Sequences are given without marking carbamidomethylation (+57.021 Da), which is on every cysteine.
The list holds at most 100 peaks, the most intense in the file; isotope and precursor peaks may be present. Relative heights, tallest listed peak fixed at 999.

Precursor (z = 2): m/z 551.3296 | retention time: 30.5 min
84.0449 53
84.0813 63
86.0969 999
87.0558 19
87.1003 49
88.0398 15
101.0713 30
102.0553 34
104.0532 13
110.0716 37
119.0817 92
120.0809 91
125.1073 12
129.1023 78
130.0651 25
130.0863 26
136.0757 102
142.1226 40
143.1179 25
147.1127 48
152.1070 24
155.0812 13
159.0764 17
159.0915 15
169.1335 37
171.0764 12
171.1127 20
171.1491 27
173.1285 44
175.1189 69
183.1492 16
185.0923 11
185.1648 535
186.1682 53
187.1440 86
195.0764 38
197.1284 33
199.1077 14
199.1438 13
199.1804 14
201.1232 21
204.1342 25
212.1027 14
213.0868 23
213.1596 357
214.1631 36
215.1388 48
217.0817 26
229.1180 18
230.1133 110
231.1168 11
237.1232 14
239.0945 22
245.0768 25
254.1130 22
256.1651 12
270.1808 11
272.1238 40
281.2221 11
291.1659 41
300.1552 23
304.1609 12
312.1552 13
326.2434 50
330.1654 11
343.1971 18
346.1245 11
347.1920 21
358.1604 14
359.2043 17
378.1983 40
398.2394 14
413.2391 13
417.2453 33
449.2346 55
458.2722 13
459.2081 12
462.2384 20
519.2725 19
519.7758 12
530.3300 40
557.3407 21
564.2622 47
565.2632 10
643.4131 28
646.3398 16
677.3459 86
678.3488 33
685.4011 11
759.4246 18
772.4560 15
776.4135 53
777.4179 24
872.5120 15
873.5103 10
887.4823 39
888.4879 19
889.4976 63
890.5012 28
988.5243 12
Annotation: 86.0969 = imm L/I | 185.1648 = a2 | 213.1596 = b2 | 677.3459 = y7 | 129.1023 = y1-H2O | 84.0813 = imm K-NH3 | 889.4976 = y9 | 449.2346 = y5 | 776.4135 = y8 | 186.1682 = a2+i | 326.2434 = b3 | 87.1003 = imm L/I+i | 147.1127 = y1 | 564.2622 = y6 | 291.1659 = y3 | 378.1983 = y4 | 214.1631 = b2+i | 678.3488 = y7+i | 890.5012 = y9+i | 130.0863 = y1-NH3 | 204.1342 = y2 | 777.4179 = y8+i | 300.1552 = internal LDA | 201.1232 = internal LD-CO | 229.1180 = internal LD | 159.0764 = internal AS | 88.0398 = imm D | 565.2632 = y6+i
Candidate sequences: {"IVIVLDASSGK": 0.99}
Modified residues: none
Matched intensity: 60%
Bond coverage: 9 of 10
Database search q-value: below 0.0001
Protein: Chromosome partitioning protein ParB (VSAL_I0059, B6EP08)
Residues: 294-304
Organism: Aliivibrio salmonicida
Observed mass: 1100.645 Da
Residues the ladder does not order: I1-V2
Probably mixed in: GDVFQVVPSR (2+), giving 175.1189 = y1 | 272.1238 = b3 | 359.2043 = y3 | 458.2722 = y4 | 557.3407 = y5 | 685.4011 = y6

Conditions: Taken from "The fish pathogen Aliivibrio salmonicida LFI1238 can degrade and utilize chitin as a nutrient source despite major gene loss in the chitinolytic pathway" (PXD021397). The sample analysed here came from Aliivibrio salmonicida LFI1238. Conditions of this sample: strain: LFI1238; medium: minimal medium with 1% beta-chitin as sole carbon source; time: mid-exponential phase. The protease used was trypsin. Instrument used: Q Exactive. Fragmentation used: HCD.